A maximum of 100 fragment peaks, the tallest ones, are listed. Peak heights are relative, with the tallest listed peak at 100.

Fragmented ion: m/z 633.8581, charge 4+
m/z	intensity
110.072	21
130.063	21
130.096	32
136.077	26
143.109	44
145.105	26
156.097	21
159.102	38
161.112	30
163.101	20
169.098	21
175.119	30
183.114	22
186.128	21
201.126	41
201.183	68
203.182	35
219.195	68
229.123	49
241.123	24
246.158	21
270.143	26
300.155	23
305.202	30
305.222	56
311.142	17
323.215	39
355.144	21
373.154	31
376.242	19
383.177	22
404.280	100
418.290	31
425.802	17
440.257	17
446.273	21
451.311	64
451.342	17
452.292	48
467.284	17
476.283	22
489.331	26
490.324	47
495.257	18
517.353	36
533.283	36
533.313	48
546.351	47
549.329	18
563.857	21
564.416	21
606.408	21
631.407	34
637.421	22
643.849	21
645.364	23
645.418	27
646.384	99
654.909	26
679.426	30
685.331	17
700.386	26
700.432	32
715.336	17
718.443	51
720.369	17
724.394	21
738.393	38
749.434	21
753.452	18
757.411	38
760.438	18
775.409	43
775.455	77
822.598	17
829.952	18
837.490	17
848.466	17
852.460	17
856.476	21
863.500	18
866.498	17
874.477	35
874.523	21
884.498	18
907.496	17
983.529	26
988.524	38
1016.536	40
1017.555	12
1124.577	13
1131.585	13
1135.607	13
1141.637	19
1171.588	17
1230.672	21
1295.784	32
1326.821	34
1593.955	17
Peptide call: (+304.21)-K(+304.21)LEFLSM(+15.99)ANVELSSLAR
P(correct): 99%
Monoisotopic mass: 2531.4243 Da
Precursor error: -8.3 ppm
Explained intensity: 17%
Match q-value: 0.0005
From protein: Acidic leucine-rich nuclear phosphoprotein 32 family member (ANP32E, A0ABI8ABQ6)
Position in protein: 43-59
Residues the ladder does not order: K1-L2, L5-S6, M7-A8, N9-E11, S14-L15
Fragment ions:
y6	646.384
y5	533.313
b3^2	490.324
y7-H2O	757.411
y9	988.524
b6	1326.821
y1	175.119
b6-H2O^2	654.909
y4	446.273
b4^2	563.857
y8-H2O	856.476
y2	246.158
b2^2	425.802
a2	822.598

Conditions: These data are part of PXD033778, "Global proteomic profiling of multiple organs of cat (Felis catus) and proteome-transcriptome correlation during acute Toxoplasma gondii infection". The biological material was derived from Felis catus. The sample: time: 7 days post-infection. The proteins were cleaved with trypsin. MS used: TripleTOF 5600.